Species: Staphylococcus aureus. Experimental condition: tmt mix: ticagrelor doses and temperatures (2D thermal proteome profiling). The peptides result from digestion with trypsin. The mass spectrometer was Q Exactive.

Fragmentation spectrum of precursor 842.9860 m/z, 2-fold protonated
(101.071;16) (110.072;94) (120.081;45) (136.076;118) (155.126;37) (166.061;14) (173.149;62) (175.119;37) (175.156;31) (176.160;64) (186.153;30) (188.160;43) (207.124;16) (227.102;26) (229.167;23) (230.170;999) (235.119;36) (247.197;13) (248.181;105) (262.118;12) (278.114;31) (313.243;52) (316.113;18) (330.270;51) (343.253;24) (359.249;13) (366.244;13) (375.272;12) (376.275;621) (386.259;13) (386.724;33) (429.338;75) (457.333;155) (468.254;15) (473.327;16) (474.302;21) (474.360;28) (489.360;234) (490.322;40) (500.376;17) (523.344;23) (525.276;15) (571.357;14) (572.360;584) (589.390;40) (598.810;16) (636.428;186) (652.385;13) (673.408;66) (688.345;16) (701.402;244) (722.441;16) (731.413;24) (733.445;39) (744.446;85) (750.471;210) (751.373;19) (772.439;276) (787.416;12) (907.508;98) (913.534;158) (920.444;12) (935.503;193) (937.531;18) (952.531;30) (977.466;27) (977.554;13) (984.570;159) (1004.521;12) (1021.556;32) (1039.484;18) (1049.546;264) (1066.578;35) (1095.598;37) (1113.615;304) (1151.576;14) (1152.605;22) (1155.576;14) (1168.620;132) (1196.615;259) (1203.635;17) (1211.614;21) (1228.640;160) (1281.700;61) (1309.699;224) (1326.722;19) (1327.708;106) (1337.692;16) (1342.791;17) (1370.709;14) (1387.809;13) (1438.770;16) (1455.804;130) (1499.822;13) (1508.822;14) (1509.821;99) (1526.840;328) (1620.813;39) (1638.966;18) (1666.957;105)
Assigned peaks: y1 at 376.275 | y2 at 489.360 | y3 at 636.428 | y4 at 750.471 | y5 at 913.534 | y6 at 984.570 | y7 at 1113.615 | y8 at 1228.640 | y9 at 1327.708 | b2 at 457.333 | b3 at 572.360 | b4 at 701.402 | b5 at 772.439 | b5++ at 386.724 | b6 at 935.503 | b6++ at 468.254 | b7 at 1049.546 | b7++ at 525.276 | b8 at 1196.615 | b8++ at 598.810 | b9 at 1309.699 | y1-NH3 at 359.249 | y4-NH3 at 733.445 | y7-H2O at 1095.598 | y8-NH3 at 1211.614 | a1 at 330.270 | a2 at 429.338 | a4 at 673.408 | a5 at 744.446 | a6 at 907.508 | a7 at 1021.556 | a8 at 1168.620 | a9 at 1281.700 | internal NF at 262.118 | internal YN at 278.114 | internal DEA at 316.113 | Imm-F at 120.081 | Imm-Y at 136.076 | cleaved tag at 230.170
Top hit: K[TMT6plex]VDEAYNFLK[TMT6plex]
Probability correct: 95%
Modifications: a TMT 6/10/11-plex tag on K1 and a TMT 6/10/11-plex tag on K10
Chemical formula: C73[13C]8H127N15[15N]2O21
Share of listed intensity explained: 75%
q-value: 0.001
Source protein: Small ribosomal subunit protein uS2 (rpsB, P66543)
Protein's organism: Staphylococcus aureus
Observed mass: 1683.957 Da
Residues the ladder does not order: none